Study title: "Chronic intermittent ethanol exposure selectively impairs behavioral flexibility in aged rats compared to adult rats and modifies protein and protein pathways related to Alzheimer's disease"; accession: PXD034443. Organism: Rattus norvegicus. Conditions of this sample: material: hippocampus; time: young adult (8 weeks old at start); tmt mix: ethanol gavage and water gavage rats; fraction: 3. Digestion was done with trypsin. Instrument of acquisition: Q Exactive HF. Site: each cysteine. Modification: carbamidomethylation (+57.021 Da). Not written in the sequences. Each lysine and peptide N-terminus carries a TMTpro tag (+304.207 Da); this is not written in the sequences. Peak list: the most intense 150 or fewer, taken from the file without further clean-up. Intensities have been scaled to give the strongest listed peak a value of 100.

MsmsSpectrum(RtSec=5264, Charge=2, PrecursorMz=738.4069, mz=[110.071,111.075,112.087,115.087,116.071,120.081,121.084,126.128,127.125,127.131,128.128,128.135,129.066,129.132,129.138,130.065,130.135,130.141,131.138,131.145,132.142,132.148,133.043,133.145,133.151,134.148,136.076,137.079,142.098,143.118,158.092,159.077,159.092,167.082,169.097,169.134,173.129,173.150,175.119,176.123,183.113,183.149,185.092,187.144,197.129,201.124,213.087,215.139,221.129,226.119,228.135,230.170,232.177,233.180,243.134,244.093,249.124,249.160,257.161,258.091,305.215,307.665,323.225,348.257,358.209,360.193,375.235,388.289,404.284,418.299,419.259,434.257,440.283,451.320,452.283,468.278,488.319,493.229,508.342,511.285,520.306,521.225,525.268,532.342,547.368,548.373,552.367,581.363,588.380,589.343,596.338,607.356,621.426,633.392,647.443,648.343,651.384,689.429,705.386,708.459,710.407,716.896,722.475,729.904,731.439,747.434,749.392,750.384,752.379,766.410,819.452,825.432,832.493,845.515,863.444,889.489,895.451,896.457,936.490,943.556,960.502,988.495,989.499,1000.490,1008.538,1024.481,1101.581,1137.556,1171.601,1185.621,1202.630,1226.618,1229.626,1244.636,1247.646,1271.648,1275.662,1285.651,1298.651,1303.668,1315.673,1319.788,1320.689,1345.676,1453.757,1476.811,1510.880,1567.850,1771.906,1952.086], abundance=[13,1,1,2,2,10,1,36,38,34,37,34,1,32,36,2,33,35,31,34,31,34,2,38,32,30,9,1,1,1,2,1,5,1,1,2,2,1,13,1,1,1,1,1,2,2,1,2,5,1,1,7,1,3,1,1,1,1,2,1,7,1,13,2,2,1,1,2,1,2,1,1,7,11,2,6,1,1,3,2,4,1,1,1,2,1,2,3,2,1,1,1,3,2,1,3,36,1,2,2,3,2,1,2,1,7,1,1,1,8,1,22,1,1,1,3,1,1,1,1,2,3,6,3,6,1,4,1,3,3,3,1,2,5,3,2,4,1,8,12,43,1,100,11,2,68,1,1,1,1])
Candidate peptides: {"YLEDYLTVR": "almost certain"}
Mods: only the fixed ones
Mass error: +0.0 ppm
Bonds covered: 8 of 8
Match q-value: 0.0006
Precursor neutral mass: 1474.799 Da
Cleavage: one end was not made by the enzyme
Annotation:
- 112.087: Imm-R-17
- 126.128: reporter ion
- 127.125: reporter ion
- 127.131: reporter ion
- 128.128: reporter ion
- 128.135: reporter ion
- 129.132: reporter ion
- 129.138: reporter ion
- 130.135: reporter ion
- 130.141: reporter ion
- 131.138: reporter ion
- 131.145: reporter ion
- 132.142: reporter ion
- 132.148: reporter ion
- 133.145: reporter ion
- 133.151: reporter ion
- 134.148: reporter ion
- 136.076: Imm-Y
- 137.079: Imm-Y 13C
- 158.092: y1-17
- 175.119: y1
- 176.123: y1 13C
- 257.161: y2-17
- 305.215: tag ion
- 358.209: y3-17
- 375.235: y3
- 440.283: a1
- 468.278: b1
- 488.319: y4
- 493.229: internal DYLT
- 521.225: internal LEDY
- 581.363: b2
- 651.384: y5
- 710.407: b3
- 766.410: y6
- 825.432: b4
- 895.451: y7
- 896.457: y7 13C
- 960.502: a5
- 988.495: b5
- 1008.538: y8
- 1101.581: b6
- 1202.630: b7